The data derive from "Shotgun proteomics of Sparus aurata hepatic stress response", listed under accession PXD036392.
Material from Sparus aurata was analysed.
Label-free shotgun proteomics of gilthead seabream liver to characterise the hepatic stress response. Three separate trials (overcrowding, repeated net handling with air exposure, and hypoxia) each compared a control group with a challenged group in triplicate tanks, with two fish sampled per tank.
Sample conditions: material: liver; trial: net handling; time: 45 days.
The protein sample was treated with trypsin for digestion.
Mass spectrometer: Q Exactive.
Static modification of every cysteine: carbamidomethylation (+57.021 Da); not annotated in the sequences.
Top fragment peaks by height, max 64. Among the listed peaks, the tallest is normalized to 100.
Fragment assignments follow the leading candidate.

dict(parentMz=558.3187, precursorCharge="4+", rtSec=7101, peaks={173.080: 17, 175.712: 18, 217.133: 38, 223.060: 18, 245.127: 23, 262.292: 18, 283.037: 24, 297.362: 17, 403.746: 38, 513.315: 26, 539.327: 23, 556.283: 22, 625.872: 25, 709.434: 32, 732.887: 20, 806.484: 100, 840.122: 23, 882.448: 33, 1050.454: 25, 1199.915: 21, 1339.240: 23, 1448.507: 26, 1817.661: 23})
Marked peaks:
y5	513.315
y7 +PV	709.434
y8 +P	806.484
y8++	403.746
b9	882.448
Suggested sequence: EAGVHAFLGVPFAKPPVGPALR
Confidence: 0.60
Precursor neutral mass: 2229.246 Da